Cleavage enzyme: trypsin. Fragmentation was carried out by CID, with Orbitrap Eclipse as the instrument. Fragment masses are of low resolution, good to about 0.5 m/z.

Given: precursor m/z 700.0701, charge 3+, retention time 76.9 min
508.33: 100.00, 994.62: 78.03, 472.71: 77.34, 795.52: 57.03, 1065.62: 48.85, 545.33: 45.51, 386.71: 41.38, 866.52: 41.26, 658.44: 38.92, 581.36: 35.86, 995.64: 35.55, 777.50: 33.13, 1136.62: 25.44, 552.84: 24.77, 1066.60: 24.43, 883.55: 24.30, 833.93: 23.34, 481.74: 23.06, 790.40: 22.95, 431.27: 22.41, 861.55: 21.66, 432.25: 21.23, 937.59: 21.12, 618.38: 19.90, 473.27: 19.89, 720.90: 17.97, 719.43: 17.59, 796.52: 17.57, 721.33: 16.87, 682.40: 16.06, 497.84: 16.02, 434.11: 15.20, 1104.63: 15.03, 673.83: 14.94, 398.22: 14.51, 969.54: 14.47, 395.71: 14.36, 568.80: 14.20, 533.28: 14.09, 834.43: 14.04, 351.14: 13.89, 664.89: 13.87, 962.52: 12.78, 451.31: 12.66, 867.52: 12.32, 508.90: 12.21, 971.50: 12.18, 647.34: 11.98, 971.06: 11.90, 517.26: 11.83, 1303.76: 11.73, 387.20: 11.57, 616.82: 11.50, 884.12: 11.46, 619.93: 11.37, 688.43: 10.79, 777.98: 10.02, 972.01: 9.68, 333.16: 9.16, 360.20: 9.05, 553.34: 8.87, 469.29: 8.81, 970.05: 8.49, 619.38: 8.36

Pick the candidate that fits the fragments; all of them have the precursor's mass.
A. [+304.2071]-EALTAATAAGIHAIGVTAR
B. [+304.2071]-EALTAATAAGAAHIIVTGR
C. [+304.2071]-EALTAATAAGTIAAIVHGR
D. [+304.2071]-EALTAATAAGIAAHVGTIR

B
Matches (b and y ions) = 17 for A, 27 for B, 17 for C and 19 for D.

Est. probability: 99%
Explained peaks:
333.16  y3
398.22  y7++
432.25  y4
469.29  y9++
497.84  y10++
533.28  y11++
545.33  y5
552.84  b9++
568.80  y12++
581.36  b10++
616.82  b11++
618.38  b3
658.44  y6
719.43  b4
720.90  b13++
777.50  b14++
790.40  b5
795.52  y7
796.52  y7 13C
833.93  b15++
861.55  b6
866.52  y8
867.52  y8 13C
883.55  b16++
937.59  y9
962.52  b7 or b18++
994.62  y10
995.64  y10 13C
1065.62  y11
1066.60  y11 13C
1104.63  b9
1136.62  y12
1303.76  b12